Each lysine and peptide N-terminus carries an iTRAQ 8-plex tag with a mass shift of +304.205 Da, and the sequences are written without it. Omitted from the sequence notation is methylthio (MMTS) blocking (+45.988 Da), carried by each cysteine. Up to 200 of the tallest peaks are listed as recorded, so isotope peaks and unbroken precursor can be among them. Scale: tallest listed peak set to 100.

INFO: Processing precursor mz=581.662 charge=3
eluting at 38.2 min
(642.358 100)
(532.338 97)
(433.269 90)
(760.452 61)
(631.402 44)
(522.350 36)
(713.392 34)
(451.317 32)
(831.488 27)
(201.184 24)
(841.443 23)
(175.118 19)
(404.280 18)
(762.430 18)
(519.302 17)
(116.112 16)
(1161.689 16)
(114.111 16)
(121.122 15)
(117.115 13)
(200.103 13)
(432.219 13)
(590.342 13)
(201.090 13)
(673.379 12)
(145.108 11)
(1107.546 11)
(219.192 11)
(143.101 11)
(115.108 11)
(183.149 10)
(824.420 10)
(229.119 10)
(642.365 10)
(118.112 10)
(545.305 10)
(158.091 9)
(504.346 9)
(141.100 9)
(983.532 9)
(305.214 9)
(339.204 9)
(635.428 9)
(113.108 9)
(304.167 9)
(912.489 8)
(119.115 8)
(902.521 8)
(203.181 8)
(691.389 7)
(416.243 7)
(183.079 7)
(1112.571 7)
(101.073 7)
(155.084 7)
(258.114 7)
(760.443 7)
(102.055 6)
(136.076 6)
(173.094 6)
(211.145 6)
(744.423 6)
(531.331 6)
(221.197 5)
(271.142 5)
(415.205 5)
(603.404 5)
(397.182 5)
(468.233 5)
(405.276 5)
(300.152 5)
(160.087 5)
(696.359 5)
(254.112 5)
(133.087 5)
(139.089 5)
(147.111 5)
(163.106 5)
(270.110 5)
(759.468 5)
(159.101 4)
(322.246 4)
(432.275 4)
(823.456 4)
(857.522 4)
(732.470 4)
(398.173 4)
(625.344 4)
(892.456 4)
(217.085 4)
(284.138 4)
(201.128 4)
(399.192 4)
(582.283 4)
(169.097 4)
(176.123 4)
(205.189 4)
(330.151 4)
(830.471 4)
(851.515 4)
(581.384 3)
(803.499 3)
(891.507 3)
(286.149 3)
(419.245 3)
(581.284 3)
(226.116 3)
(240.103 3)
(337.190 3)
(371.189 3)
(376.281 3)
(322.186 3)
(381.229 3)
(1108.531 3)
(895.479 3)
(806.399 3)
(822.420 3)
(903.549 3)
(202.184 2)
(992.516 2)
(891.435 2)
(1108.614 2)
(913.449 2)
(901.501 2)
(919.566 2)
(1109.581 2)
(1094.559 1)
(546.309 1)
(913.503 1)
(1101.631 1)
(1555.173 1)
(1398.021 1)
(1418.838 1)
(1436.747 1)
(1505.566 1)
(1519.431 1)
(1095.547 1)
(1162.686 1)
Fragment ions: y(5) 642.358, b(2) 532.338, b(1) 433.269, b(4) 760.452, b(3) 631.402, y(6) 713.392, b(5) 831.488, y(7) 841.443, y(1) 175.118, reporter ion 116.112, reporter ion 114.111, reporter ion 121.122, reporter ion 117.115, int. AQ 200.103, y(3) 432.219, reporter ion 115.108, int. PI-CO 183.149, y(7)-NH3 824.420, int. VE 229.119, reporter ion 118.112, y(4) 545.305, y(1)-NH3 158.091, a(2) 504.346, y(9) 983.532, cleaved tag 305.214, int. PIQ 339.204, reporter ion 113.108, y(2) 304.167, y(8) 912.489, reporter ion 119.115, b(6) 902.521, y(10) 1112.571, imm(E) 102.055, int. PI 211.145, int. AAQ 271.142, a(3) 603.404, a(1) 405.276, y(6)-NH3 696.359, int. AP 169.097, y(1)+i 176.123, y(2)-H2O 286.149, y(10)-H2O 1094.559, y(4)+i 546.309, b(8) 1101.631, y(10)-NH3 1095.547
Interpretation: QVVEAAQAPIQER
Reliability: 0.99
Other possibilities: none
Elemental formula: C68[13C]7H127N22[15N]O24
Backbone bonds with an ion: 12 of 12
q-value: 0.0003
Protein: Ladinin-1 (LAD1, O00515)
Species: Homo sapiens
Neutral mass: 1741.964 Da
Order not fixed by the main ion series: none

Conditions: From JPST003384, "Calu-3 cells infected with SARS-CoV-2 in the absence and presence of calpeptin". This sample is of Homo sapiens origin. The sample: strain: Calu-3; material: cells. The digesting enzyme was trypsin. Acquisition was done on TripleTOF 5600.